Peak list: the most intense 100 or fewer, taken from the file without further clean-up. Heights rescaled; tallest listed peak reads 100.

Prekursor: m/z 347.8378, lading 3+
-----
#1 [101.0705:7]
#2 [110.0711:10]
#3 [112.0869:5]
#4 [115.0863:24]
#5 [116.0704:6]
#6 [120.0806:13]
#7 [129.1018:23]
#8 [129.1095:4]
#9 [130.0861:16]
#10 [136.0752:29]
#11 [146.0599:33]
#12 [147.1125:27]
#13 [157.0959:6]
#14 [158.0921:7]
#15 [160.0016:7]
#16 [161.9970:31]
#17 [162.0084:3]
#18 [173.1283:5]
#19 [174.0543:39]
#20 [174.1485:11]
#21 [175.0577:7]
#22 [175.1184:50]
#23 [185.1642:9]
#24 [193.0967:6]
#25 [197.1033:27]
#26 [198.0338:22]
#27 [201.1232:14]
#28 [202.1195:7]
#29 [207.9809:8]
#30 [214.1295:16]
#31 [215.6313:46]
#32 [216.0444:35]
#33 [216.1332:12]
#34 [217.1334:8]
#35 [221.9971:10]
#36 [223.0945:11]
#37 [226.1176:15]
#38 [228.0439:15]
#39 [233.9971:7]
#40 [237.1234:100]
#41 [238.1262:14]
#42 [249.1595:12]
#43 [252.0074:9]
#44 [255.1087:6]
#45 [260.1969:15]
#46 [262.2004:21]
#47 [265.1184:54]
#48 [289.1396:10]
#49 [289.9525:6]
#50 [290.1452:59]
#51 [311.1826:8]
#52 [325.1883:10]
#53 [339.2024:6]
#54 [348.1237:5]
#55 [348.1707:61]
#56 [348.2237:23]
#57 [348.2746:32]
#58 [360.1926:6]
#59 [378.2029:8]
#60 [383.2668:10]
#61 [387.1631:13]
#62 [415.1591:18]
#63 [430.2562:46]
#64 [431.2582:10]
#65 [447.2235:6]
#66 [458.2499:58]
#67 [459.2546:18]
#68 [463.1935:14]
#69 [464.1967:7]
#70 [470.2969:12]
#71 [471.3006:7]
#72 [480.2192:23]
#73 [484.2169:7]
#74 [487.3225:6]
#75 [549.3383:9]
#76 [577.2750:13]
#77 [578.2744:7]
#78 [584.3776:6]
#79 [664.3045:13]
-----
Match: TYISPW[Trp->Kynurenin]DR (fairly high, 90%)
Mods: oxidation to kynurenine on W6; Mass error: -1.1 ppm; Intensity explained: 30%; Bonds covered: 6 of 7; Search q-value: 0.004; Protein match: Myozenin-1 (Myoz1, Q9JK37); Location: 180-187; Species: Mus musculus; Observed mass: 1040.492 Da
Fragment matches: 175.1184 -> y1, 290.1452 -> y2, 480.2192 -> y3, 577.2750 -> y4, 289.1396 -> y4++, 664.3045 -> y5, 265.1184 -> b2, 378.2029 -> b3, 158.0921 -> y1-NH3, 463.1935 -> y3-NH3, 360.1926 -> b3-H2O, 447.2235 -> b4-H2O, 237.1234 -> a2, 112.0869 -> Imm-R-NH3, 136.0752 -> Imm-Y, 238.1262 -> a2 13C, 464.1967 -> y3-NH3 13C, 578.2744 -> y4 13C

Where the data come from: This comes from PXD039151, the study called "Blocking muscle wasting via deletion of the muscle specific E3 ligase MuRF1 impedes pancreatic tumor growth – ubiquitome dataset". The sample analysed here came from Mus musculus. Tibialis anterior muscles pooled per group (3-6 mice), proteins extracted and trypsin digested, diGly (K-ε-GG) peptides enriched with the PTMScan Ubiquitin Remnant Motif kit, LC-MS/MS on Orbitrap Fusion Lumos. Experimental condition: material: tibialis anterior muscle (pooled); extract: diGly (K-ε-GG) ubiquitin remnant peptide enrichment. Digestion: trypsin. Peptides were fragmented with HCD and the spectra were recorded on Orbitrap Fusion Lumos.